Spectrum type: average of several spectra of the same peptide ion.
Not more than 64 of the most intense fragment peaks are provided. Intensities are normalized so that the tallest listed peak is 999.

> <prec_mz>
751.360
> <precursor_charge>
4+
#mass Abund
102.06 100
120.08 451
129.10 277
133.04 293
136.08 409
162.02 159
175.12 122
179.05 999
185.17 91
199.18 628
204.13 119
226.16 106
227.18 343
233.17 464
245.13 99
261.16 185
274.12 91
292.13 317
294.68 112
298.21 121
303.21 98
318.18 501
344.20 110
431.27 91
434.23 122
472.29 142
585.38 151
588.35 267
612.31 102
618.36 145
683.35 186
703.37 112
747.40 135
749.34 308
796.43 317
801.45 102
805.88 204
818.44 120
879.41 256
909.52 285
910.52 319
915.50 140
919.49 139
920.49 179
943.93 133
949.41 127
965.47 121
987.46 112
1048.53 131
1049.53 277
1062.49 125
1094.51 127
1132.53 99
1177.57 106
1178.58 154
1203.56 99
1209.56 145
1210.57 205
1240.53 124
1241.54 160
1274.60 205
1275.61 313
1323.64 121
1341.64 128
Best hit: KPFVITDNNSEFIC(cam)DKEFDDIRDGK
Match confidence: 99%
Lower-ranked matches: none
Chemical formula: C131H200N34O45S; Calculated mass: 3001.4128 Da; Intensity explained: 29%; Stretches of unproven order: K1-P2, F3-V4, T6-D7, C14-K16, F18-D19, I21-D23, G24-K25
Fragment assignments: 102.06 -> immonium E | 120.08 -> immonium F | 129.10 -> y1-H2O | 133.04 -> immonium C(cam) | 204.13 -> y2 | 226.16 -> b2 | 294.68 -> y5²⁺ | 344.20 -> PFV internal | 472.29 -> b4 | 585.38 -> b5 | 588.35 -> y5 | 703.37 -> y6 | 749.34 -> y12²⁺ | 801.45 -> b7 | 805.88 -> y13²⁺ | 879.41 -> y14²⁺ | 915.50 -> b8 | 943.93 -> y15²⁺ | 965.47 -> y8 | 987.46 -> y16²⁺ | 1094.51 -> y9

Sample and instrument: Material from Escherichia coli was analysed. Tandem mass spectra were obtained by HCD.